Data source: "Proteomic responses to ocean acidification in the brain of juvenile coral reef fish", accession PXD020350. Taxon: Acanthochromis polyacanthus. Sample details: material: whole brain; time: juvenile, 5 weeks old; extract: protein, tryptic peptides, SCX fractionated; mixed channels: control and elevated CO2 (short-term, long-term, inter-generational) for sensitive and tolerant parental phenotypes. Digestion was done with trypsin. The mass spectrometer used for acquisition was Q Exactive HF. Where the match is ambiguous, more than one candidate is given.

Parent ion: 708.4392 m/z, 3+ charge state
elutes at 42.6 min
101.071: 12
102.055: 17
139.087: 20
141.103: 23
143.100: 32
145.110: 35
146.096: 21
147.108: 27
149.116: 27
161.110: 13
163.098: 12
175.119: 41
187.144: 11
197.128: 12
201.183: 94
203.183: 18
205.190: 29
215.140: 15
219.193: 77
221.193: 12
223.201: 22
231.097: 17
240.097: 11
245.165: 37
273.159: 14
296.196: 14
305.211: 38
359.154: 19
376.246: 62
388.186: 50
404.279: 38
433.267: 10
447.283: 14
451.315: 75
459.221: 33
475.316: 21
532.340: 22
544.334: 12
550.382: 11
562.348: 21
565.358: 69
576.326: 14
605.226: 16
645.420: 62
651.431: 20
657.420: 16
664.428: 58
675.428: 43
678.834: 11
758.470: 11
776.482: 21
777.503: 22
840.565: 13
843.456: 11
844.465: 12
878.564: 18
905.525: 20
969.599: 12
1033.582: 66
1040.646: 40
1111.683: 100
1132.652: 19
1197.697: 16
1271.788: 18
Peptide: [+304.2054]-VASITEQVLTLVNK[+304.2054]
Match confidence: fairly confident, 90%
Chemical formula: C81[13C]14H167N23[15N]2O28; Calculated monoisotopic mass: 2122.2823 Da; Precursor mass error: +6.3 ppm; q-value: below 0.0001; Protein match: Dolichyl-diphosphooligosaccharide--protein glycosyltransferase subunit 1 (A0A3Q1ECQ9); Protein positions: 468-481; Species: Acanthochromis polyacanthus; Neutral mass: 2122.296 Da; Order taken from the database: none
Labelled peaks:
101.071: imm(Q)
102.055: imm(E)
305.211: intact tag
359.154: TEQ internal
404.279: b1
451.315: y1
475.316: b2
544.334: b3-H2O
562.348: b3
565.358: y2
657.420: b4-H2O
664.428: y3
675.428: b4
758.470: b5-H2O
776.482: b5
777.503: y4
878.564: y5
905.525: b6
1033.582: b7
1132.652: b8